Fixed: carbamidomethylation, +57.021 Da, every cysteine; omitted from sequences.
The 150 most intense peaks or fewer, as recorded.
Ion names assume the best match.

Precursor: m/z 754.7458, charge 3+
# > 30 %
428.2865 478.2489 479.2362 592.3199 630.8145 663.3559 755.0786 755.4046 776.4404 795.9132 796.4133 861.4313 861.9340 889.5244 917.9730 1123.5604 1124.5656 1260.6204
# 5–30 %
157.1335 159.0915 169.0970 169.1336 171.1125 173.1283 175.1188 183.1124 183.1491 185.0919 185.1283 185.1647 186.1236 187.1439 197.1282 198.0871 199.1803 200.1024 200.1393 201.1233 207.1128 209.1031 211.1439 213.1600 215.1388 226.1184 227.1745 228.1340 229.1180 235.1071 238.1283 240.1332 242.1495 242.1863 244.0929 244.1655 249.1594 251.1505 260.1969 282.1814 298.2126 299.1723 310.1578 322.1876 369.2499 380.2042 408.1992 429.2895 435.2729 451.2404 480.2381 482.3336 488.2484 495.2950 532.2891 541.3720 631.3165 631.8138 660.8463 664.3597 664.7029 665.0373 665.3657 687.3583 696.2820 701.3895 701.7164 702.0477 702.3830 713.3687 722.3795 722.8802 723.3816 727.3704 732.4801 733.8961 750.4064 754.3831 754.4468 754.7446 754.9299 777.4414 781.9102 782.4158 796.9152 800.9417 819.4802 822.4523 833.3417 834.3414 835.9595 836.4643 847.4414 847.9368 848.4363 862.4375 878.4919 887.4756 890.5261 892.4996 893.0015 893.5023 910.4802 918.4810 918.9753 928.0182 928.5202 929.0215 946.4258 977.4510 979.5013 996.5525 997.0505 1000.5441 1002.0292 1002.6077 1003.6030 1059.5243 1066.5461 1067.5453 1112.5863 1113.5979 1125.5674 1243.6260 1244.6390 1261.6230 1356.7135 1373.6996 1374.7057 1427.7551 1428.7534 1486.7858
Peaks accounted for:
y4+: 428.29
precursor+++ iso1: 755.08
y10+: 1123.56
b8+: 776.44
b5+: 479.24
y11++: 630.81
b9+: 889.52
y11+: 1260.62
b16++: 861.43
b6+: 592.32
y10+ iso1: 1124.57
b15++: 795.91
b15++ iso1: 796.41
b16++ iso1: 861.93
b17++: 917.97
b7+: 663.36
y2+: 260.20
y11+ iso1: 1261.62
precursor+++: 754.74
PA internal: 169.10
b10+: 1002.61
b8+ iso1: 777.44
LPA internal: 282.18
AI internal: 185.13
b9+ iso1: 890.53
y18+++ iso1: 665.04
y4+ iso1: 429.29
b14++: 722.38
y11++ iso1: 631.32
y17++: 928.02
b4+: 408.20
a4+: 380.20
y16++ iso1: 893.00
y9+: 1066.55
b17++ iso1: 918.48
b14++ iso1: 722.88
y12+: 1373.70
y18++ iso1: 997.05
y17++ iso1: 928.52
a5+: 451.24
y16++: 892.50
HA internal: 209.10
b16++ iso2: 862.44
b15++ iso2: 796.92
LI-CO internal: 199.18
LP internal: 211.14
y15++: 835.96
y9+ iso1: 1067.55
y18+++: 664.70
AI-CO internal: 157.13
b7+ iso1: 664.36
y17++ iso2: 929.02
y8+: 979.50
LP-CO internal: 183.15
b10+ iso1: 1003.60
b17++ iso2: 918.98
b14++ iso2: 723.38
y16++ iso2: 893.50
y12++: 687.36
y13+: 1486.79
y2-H2O+: 242.19
y18+++ iso2: 665.37
y12+ iso1: 1374.71
y15++ iso1: 836.46
b19++: 1002.03
y10+ iso2: 1125.57
y5+: 541.37
y11++ iso2: 631.81
b14-H2O++: 713.37
b5+ iso1: 480.24
AQ internal: 200.10
AIAL internal: 369.25
y18++: 996.55
y7+: 819.48
IAL internal: 298.21
LI internal: 227.17
IH internal: 251.15
HAI internal: 322.19
Hits: {"AAQHAIALIIHGSCFMLPAIK": "secure, 99%"}
PTMs: only the fixed ones
Calculated mass: 2261.2177 Da
Share of listed intensity explained: 65%
Backbone bonds with an ion: 16 of 20
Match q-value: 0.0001
Precursor neutral mass: 2261.216 Da
Residues the ladder does not order: A1-Q3, P18-A19, I20-K21

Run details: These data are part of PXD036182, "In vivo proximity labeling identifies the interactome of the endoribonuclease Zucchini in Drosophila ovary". The sample under study is from Drosophila melanogaster. Sample details: material: ovary; genotype: transgenic Zucchini-TurboID; treatment: bait: Zucchini-TurboID; extract: streptavidin-enriched biotinylated peptides. Peptides were produced with trypsin as the protease. The mass spectrometer used was Orbitrap Eclipse, with HCD as the fragmentation method.